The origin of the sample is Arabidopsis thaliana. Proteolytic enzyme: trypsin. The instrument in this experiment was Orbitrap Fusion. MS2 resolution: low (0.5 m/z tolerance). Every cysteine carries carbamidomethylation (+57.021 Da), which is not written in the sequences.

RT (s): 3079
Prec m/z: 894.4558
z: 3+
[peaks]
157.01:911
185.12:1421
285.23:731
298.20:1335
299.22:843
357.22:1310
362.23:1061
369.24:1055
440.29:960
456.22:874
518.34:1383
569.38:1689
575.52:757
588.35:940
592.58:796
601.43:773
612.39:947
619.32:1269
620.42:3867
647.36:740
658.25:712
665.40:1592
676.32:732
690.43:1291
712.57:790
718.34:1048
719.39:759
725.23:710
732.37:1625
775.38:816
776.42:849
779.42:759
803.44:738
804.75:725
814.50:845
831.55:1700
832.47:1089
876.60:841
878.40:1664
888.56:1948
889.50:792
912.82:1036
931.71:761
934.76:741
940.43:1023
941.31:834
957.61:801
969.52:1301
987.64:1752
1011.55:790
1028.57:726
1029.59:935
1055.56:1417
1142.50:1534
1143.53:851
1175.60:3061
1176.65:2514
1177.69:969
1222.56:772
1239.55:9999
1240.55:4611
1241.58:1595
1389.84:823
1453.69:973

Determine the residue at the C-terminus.
The residue is lysine (K).

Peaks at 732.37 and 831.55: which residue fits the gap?
A difference of 99.18 is observed; it matches valine (V), residue mass 99.07.

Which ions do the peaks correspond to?
y3 = 362.23, y5 = 518.34, y6 = 665.40, y8 = 940.43, y9 = 1055.56, y10 = 1142.50, y11 = 1239.55, y11^2+ = 620.42, y13 = 1453.69, b2 = 185.12, b3 = 298.20, b4 = 369.24, b5 = 440.29, b6 = 569.38, b6^2+ = 285.23, b7 = 732.37, b8 = 831.55, b9 = 888.56, b10 = 987.64, y6-H2O = 647.36, y7-NH3 = 776.42, y11-NH3 = 1222.56, y13-H2O^2+ = 718.34, b10-H2O = 969.52, a8 = 803.44, b8 isotope = 832.47, b9 isotope = 889.50, y10 isotope = 1143.53, y11 isotope = 1240.55

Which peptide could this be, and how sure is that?
ALIAAEYVGVQIDVPSDFQM[Oxidation]GVTNK - 0.99

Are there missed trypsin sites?
Count: 0.